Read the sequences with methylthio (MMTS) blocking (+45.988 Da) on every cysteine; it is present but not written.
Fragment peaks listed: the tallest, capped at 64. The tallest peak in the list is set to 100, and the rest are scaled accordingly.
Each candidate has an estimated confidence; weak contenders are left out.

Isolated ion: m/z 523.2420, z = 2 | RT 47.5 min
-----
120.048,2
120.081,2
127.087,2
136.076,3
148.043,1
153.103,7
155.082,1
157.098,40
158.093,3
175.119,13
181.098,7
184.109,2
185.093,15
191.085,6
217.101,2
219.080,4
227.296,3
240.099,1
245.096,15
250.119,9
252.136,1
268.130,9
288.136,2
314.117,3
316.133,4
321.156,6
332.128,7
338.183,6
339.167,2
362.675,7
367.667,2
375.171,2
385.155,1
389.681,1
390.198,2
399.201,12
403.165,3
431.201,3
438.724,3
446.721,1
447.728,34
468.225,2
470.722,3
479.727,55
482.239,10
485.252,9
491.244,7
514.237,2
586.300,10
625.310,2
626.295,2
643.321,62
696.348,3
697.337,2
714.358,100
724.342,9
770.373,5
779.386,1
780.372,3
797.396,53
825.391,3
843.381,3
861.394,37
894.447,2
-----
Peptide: SPM[Oxidation]AGTFYR - 0.99
Elemental formula: C46H68N12O14S
Explained intensity: 86%
Bond coverage: 8 of 8
Order not shown by the fragments: none
Peak assignments: 120.081 = imm F; 136.076 = imm Y; 157.098 = a2; 158.093 = y1-NH3; 175.119 = y1; 185.093 = b2; 191.085 = internal M[Oxidation]A-CO; 217.101 = internal PM[Oxidation]-CO; 219.080 = internal M[Oxidation]A; 245.096 = internal PM[Oxidation]; 268.130 = b3-CH4SO; 314.117 = b3-H2O; 316.133 = internal PM[Oxidation]A; 321.156 = y2-NH3; 332.128 = b3; 338.183 = y2; 339.167 = b4-CH4SO; 375.171 = a4; 385.155 = b4-H2O; 399.201 = y7-CH4SO++; 403.165 = b4; 431.201 = y7++; 447.728 = y8-CH4SO++; 468.225 = y3-NH3; 470.722 = y8-H2O++; 479.727 = y8++; 485.252 = y3; 491.244 = precursor-CH4SO++; 514.237 = precursor-H2O++; 586.300 = y4; 625.310 = y5-H2O; 626.295 = y5-NH3; 643.321 = y5; 696.348 = y6-H2O; 697.337 = y6-NH3; 714.358 = y6; 797.396 = y7-CH4SO; 843.381 = y7-H2O; 861.394 = y7; 894.447 = y8-CH4SO

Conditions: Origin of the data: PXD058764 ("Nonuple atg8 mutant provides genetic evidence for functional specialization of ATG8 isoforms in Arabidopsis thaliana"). The sample is from Arabidopsis thaliana. Conditions of this sample: strain: Col-0; material: seedlings, 7-day-old; extract: streptavidin pull-down of biotinylated proteins, on-bead trypsin digest. Proteins were proteolysed with trypsin. Instrument: Orbitrap Exploris 480; fragmentation: HCD.